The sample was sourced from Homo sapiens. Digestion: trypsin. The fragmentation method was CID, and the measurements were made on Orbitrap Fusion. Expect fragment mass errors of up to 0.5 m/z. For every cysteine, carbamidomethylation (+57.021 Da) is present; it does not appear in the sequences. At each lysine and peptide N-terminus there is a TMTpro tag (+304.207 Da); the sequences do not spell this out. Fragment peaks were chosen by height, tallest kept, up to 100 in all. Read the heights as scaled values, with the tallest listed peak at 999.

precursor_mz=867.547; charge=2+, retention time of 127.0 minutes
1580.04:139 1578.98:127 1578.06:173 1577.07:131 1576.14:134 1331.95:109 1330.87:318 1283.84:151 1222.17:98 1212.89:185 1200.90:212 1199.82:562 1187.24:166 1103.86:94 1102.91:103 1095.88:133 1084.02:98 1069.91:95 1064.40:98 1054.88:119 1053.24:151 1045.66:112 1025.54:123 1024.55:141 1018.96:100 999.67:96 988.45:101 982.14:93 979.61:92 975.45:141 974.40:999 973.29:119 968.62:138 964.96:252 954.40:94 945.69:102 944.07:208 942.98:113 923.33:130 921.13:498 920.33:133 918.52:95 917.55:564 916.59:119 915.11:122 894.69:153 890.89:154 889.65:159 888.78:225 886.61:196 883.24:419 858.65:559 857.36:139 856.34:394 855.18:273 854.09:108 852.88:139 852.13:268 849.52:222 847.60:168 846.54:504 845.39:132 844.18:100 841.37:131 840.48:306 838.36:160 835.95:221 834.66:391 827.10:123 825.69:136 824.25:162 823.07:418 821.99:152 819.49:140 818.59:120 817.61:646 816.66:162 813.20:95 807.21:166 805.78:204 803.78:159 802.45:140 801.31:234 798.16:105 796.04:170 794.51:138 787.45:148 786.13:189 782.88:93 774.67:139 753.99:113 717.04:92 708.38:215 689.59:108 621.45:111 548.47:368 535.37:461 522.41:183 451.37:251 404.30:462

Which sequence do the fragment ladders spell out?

The precursor at m/z 867.547, charge 2+, has a neutral mass of 1733.079 Da.

y ladder (C-terminus first), start = water + proton (19.018):
y1 451.37: +432.35 = K(+304.21)
y2 522.41: +71.04 = A
y3 621.45: +99.04 = V
y5 817.61: +196.16 = a gap that may be P + V (this step gives no order)
y6 888.78: +71.17 = A
y8 1102.91: +214.13 = a gap that may be D + V, or L/I + T (this step gives no order)
y9 1199.82: +96.91 = P
y10 1330.87: +131.05 = M
MH+ - last y ion: 403.22 = V with the terminal +304.21

For the b series, read from the N-terminus and start from a proton (1.007):
b1 404.30: +403.29 = V with the terminal +304.21
b2 535.37: +131.07 = M
b ion 846.54: +311.17 = a gap, not read here
b ion 917.55: +71.01 = A
b ion 1283.84: +366.29 = a gap, not read here
The whole peptide (MH+ - H2O) lies 432.24 above the last b ion, matching K(+304.21)

From these steps alone: VMP(214.13 Da)A(196.16 Da)VAK.

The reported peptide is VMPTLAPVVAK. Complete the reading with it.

TL accounts for the 214.13 gap (calc. 214.132).
PV accounts for the 196.16 gap (calc. 196.121).
Total: 1733.077 Da calculated, 1733.079 Da from the precursor.

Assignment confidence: high
Peak annotations:
y1	451.37
y2	522.41
y3	621.45
y5	817.61
y6	888.78
y8	1102.91
y9	1199.82
y10	1330.87
b1	404.30
b2	535.37
b5	846.54
b6	917.55
b10	1283.84
p-H2O++	858.65
y5 iso1	818.59
b5 iso1	847.60
y6 iso1	889.65
b6 iso1	918.52
y9 iso1	1200.90
y10 iso1	1331.95